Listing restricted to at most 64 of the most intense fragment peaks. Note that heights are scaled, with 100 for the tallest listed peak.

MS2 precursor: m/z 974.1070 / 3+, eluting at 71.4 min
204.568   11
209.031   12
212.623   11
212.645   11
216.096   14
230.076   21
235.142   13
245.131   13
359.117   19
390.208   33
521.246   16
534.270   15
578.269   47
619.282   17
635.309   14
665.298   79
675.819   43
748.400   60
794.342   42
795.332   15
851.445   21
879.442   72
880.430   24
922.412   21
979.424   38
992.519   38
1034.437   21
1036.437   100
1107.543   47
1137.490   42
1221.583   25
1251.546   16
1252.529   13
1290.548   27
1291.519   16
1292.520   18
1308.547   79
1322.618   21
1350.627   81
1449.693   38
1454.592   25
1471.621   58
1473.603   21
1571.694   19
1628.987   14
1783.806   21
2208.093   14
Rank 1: ERFTTIMLDNEVYGNTGGQESGMTNR
Match probability: 98%
Mods: none; Monoisotopic mass: 2919.3127 Da; Precursor error: -4.6 ppm; Backbone bonds with an ion: 20 of 25; Protein's organism: Nitrospira moscoviensis; Residues whose order the peaks leave open: E1-T4, T24-R26
What each peak is: 390.208 y3; 521.246 y4; 578.269 y5; 665.298 y6; 794.342 y7; 922.412 y8; 979.424 y9; 1036.437 y10; 1137.490 y11; 1251.546 y12; 1308.547 y13; 1471.621 y14; 534.270 b4; 635.309 b5; 748.400 b6; 879.442 b7; 992.519 b8; 1107.543 b9; 1221.583 b10; 1350.627 b11; 675.819 b11++; 1449.693 b12; 1783.806 b15; 1290.548 y13-H2O; 1291.519 y13-NH3; 1454.592 y14-NH3; 851.445 a7; 216.096 internal NT; 230.076 internal DN; 245.131 internal IM; 359.117 internal DNE; 1292.520 y13-NH3 isotope

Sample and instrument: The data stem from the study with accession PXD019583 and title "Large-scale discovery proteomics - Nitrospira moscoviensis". Sample from Nitrospira moscoviensis. Sample conditions: run type: fraction series; strain: M-1; genome: NZ_CP011801.1; material: cells; medium: NOB mineral salts medium with nitrite; setting: membrane bioreactor, steady state; extract: soluble protein fraction, high pH reversed-phase fractionated; fraction: high pH fraction 8. Enzyme: trypsin. The instrument was Q Exactive.